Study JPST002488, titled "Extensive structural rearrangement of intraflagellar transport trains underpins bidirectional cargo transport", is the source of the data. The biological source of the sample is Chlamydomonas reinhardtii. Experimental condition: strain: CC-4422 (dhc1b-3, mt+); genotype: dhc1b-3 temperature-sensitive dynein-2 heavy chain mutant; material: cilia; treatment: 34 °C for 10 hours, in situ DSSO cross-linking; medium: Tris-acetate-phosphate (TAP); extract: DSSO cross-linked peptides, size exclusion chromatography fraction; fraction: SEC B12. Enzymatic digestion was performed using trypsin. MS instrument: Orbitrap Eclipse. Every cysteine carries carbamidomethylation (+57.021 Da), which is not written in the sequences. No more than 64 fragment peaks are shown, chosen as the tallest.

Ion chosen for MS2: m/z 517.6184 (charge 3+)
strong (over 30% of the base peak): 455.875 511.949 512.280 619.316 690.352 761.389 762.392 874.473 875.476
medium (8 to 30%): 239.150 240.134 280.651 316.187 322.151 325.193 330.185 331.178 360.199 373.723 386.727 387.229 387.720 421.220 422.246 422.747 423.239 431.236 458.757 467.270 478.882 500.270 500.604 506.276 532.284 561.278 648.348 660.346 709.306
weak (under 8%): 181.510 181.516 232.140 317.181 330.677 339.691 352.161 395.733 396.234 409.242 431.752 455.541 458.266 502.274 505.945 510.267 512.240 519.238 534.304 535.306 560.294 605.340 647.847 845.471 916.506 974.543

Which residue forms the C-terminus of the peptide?
That is arginine (R).

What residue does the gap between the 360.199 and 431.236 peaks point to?
Spacing 71.037 -> alanine (A), residue mass 71.037.

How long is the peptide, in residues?
15 amino acid residues.

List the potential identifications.
QKPSHVLAASTAQGR
Confidence in the match: secure

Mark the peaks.
y2 = 232.140, b2-H2O = 239.150, b2-NH3 = 240.134, b5-H2O++ = 280.651, internal PSH = 322.151, b6-H2O++ = 330.185, b6-NH3++ = 330.677, y3 = 360.199, b7-H2O++ = 386.727, b7++ = 395.733, internal PSHV = 421.220, b8-H2O++ = 422.246, b4-H2O = 423.239, y4 = 431.236, y5 = 532.284, internal PSHVL = 534.304, b5-H2O = 560.294, b5-NH3 = 561.278, internal PSHVLA = 605.340, y6 = 619.316, y13++ = 647.847, y7 = 690.352, y8 = 761.389, y9 = 874.473

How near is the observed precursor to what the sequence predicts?
Calculation gives m/z 517.6181, hence an error of +0.6 ppm.